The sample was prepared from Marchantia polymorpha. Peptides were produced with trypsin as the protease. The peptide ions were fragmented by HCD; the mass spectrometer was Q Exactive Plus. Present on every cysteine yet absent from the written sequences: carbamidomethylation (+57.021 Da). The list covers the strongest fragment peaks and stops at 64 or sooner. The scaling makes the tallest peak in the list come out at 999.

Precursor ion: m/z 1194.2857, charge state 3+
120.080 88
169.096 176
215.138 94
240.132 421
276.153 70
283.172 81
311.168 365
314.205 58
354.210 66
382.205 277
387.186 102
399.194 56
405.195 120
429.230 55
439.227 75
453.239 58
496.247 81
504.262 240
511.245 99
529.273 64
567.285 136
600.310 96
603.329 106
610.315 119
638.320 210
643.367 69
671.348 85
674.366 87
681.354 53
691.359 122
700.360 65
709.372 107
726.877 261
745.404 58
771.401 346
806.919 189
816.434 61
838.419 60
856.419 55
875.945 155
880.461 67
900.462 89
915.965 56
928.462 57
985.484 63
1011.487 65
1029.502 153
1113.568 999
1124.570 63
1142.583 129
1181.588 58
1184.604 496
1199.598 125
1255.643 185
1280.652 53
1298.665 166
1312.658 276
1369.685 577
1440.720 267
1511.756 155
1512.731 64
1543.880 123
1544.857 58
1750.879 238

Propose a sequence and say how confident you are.
TLVDTLQEELGVTAAAFAPAAAAGGAAPAEAAAVVEEK (0.99)

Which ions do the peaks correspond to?
Imm-F 120.080, AP internal 169.096, b2 215.138, APA internal 240.132, y2 276.153, APAA internal 311.168, b3 314.205, PAAAA internal 382.205, y3-H2O 387.186, y3 405.195, b4 429.230, PAAAAG internal 439.227, y4 504.262, PAEAAA internal 511.245, y5 603.329, b6 643.367, y6 674.366, y7 745.404, y8 816.434, y20^2+ 875.945, b8 900.462, y9-NH3 928.462, b9-H2O 1011.487, b9 1029.502, y11 1113.568, b10-H2O 1124.570, b10 1142.583, b11-H2O 1181.588, y12 1184.604, b11 1199.598, y13 1255.643, b12-H2O 1280.652, b12 1298.665, y14 1312.658, y15 1369.685, y16 1440.720, y17 1511.756, y20 1750.879

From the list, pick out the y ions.
y2, y3, y4, y5, y6, y7, y8, y11, y12, y13, y14, y15, y16, y17 and y20.

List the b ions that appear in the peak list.
b2, b3, b4, b6, b8, b9, b10, b11 and b12.